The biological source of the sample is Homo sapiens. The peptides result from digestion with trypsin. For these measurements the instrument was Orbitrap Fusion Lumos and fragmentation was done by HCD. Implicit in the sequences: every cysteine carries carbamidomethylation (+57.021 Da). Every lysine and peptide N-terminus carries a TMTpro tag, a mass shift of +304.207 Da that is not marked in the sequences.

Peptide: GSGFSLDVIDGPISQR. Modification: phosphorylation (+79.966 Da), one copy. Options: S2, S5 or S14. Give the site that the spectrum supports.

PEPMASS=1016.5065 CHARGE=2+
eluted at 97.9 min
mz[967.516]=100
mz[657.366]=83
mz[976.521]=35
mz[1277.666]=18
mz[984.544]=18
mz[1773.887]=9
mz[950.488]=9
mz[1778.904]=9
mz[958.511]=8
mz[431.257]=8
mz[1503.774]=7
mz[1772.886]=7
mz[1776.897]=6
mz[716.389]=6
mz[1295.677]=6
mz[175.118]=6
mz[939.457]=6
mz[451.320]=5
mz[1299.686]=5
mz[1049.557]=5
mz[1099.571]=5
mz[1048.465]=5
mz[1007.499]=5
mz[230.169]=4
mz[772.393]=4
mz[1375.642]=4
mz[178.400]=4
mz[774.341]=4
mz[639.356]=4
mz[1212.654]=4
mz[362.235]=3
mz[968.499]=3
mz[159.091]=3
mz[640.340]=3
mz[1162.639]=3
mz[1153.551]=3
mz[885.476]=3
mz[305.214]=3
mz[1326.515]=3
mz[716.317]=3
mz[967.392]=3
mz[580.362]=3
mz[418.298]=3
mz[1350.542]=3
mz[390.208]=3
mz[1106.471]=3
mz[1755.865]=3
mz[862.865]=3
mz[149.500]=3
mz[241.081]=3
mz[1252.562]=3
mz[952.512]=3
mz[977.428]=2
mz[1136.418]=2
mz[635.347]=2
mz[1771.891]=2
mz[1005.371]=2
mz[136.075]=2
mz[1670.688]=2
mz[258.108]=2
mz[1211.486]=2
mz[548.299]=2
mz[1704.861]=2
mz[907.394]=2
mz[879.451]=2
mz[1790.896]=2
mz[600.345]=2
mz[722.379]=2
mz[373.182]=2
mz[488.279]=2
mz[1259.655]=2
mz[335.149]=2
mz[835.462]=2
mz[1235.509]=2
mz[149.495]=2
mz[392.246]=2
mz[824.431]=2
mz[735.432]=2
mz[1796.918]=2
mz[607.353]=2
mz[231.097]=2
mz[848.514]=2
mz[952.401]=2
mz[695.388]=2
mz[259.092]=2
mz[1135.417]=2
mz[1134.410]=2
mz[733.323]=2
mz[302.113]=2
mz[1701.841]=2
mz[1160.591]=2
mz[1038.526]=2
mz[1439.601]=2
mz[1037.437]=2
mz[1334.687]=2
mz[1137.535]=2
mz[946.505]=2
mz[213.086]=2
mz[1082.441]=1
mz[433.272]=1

What is seen for b4 at 733.323, y12 at 1299.686 and y14 at 1503.774 fits S2 and does not fit S5. With the modification on S2 there is a fit to y6 at 657.366, y9 at 984.544 and y14 at 1503.774; with it on S14 there is not. The site turns out to be S2: GS[Phospho]GFSLDVIDGPISQR.

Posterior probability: 0.99
Interpreted peaks: 175.12 -> y1 | 305.21 -> tag ion | 362.24 -> b1 | 373.18 -> y3-NH3 | 390.21 -> y3 | 431.26 -> b2-H3PO4 | 488.28 -> b3-H3PO4 | 600.35 -> y5 | 635.35 -> b4-H3PO4 | 639.36 -> y6-H2O | 640.34 -> y6-NH3 | 657.37 -> y6 | 722.38 -> b5-H3PO4 | 733.32 -> b4 | 772.39 -> y7 | 835.46 -> b6-H3PO4 | 885.48 -> y8 | 950.49 -> b7-H3PO4 | 967.52 -> precursor-H3PO4^2+ | 984.54 -> y9 | 1007.50 -> precursor-H2O^2+ | 1048.47 -> b7 | 1049.56 -> b8-H3PO4 | 1099.57 -> y10 | 1162.64 -> b9-H3PO4 | 1212.65 -> y11 | 1277.67 -> b10-H3PO4 | 1299.69 -> y12 | 1334.69 -> b11-H3PO4 | 1375.64 -> b10 | 1503.77 -> y14